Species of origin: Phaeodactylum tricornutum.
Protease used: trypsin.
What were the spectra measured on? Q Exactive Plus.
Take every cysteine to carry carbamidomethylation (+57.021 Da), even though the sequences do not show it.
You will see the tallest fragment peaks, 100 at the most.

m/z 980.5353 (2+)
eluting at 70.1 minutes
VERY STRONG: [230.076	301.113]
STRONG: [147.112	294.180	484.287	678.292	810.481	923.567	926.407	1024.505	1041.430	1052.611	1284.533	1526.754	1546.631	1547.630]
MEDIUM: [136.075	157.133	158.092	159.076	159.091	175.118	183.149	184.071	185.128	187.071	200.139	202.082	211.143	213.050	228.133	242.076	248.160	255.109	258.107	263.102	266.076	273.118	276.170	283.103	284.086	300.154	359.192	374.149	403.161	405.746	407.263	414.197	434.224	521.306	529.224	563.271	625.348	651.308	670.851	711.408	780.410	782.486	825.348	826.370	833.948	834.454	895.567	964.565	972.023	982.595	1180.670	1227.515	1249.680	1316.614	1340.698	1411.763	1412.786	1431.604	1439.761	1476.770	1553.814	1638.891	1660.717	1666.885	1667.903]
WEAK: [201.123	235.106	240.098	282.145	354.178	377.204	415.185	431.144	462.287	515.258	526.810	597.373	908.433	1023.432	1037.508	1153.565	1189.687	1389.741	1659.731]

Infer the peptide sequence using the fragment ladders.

The precursor has m/z 980.5353 and charge 2+, which gives a neutral mass of 1959.056 Da.

y series | from C-terminus | start H2O + H+ (19.018):
y1 147.112: +128.094 = K
y2 294.180: +147.068 = F
y3 407.263: +113.083 = L/I
y4 521.306: +114.043 = N
y6 780.410: +259.104 = possibly C(+57.02) + V, or M + Q
y8 1037.508: +257.098 = possibly A + W, or C(+57.02) + P, or E + Q
y? 1476.770: +439.262 = a gap, left open
MH+ minus the last y ion: 483.29 = a gap, left open

Reading the b ions from the N-terminus, with a proton (1.007) as the start:
b? 484.287: +483.280 = a gap, left open
b? 597.373: +113.086 = L/I
b? 711.408: +114.035 = N
b? 810.481: +99.073 = V
b? 923.567: +113.086 = L/I
b? 1052.611: +129.044 = E
b? 1180.670: +128.059 = Q
b? 1340.698: +160.028 = C(+57.02)
b? 1439.761: +99.063 = V
b? 1553.814: +114.053 = N
b? 1666.885: +113.071 = L/I
Last b ion to whole peptide (MH+, less water): 275.17 = possibly F + K

From these steps alone: [483.280 Da]LNVLEQCVNLFK. L = Leu or Ile.

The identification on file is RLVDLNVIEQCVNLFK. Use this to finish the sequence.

483.280 Da is RLVD, whose residues add up to 483.281.
Total: 1959.061 Da calculated, 1959.056 Da from the precursor.

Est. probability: 99%
Annotation: 294.180 y2; 923.567 b8; 484.287 b4; 1052.611 b9; 810.481 b7; 147.112 y1; 1180.670 b10; 1553.814 b13; 972.023 parent-NH3++; 521.306 y4; 1411.763 a12; 670.851 b11++; 1439.761 b12; 834.454 b14++ isotope; 407.263 y3; 1638.891 a14; 1340.698 b11; 711.408 b6; 833.948 b14++; 782.486 a7; 1666.885 b14; 374.149 CVN internal; 276.170 y2-H2O; 895.567 a8; 1476.770 y12; 780.410 y6; 526.810 b9++; 597.373 b5; 462.287 b8++; 1037.508 y8